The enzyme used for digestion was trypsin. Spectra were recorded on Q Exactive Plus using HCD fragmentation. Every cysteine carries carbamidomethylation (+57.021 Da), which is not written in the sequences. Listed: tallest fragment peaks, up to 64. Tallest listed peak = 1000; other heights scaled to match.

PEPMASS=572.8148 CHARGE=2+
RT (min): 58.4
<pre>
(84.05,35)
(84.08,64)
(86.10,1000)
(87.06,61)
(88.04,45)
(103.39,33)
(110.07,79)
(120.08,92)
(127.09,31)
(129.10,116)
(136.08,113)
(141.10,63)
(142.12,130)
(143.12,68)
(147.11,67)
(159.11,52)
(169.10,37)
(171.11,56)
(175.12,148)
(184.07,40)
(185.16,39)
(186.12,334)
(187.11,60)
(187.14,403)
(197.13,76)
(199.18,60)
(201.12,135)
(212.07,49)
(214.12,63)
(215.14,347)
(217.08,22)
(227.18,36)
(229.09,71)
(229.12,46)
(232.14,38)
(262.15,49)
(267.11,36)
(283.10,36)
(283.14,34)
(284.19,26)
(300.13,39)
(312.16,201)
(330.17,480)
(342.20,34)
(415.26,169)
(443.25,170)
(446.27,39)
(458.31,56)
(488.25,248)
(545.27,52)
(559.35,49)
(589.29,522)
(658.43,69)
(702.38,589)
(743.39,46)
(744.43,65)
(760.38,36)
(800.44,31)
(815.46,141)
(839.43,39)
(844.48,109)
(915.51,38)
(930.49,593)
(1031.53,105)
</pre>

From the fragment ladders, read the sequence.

The precursor is at m/z 572.8148, its charge is 2+, and its neutral mass is 1143.615 Da.

y ladder from the C-terminus, baseline water + proton = 19.018:
y1 175.12: +156.10 = R
y? 488.25: +313.13 = a gap, not read here
y? 589.29: +101.04 = T
y? 702.38: +113.09 = L/I
y? 815.46: +113.08 = L/I
y? 930.49: +115.03 = D
y? 1031.53: +101.04 = T
Subtract the last y ion from the whole peptide (MH+): 113.09 = L/I

b ions in order from the N-terminus, measured from a proton (1.007):
b2 215.14: +214.13 = perhaps L/I + T (order unknown)
b3 330.17: +115.03 = D
b4 443.25: +113.08 = L/I

From these steps alone: LTDLLT<gap 313.13>R. L stands for leucine or isoleucine, which have the same mass.

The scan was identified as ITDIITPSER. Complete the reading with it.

313.13 = PSE (calculated 313.127)
Calculated mass 1143.614 Da; observed 1143.615 Da.

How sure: very strong, 99%
Fragment annotation: {"84.05": "Imm-E-H2O", "86.10": "Imm-L/I", "88.04": "Imm-D", "175.12": "y1", "187.14": "a2", "197.13": "b2-H2O", "199.18": "int(II-CO)", "201.12": "int(DI-CO)", "215.14": "b2", "217.08": "int(TD)", "227.18": "int(II)", "229.12": "int(DI)", "312.16": "b3-H2O", "330.17": "b3", "342.20": "int(DII)", "415.26": "a4", "443.25": "b4", "488.25": "y4", "589.29": "y5", "702.38": "y6", "815.46": "y7", "930.49": "y8", "1031.53": "y9"}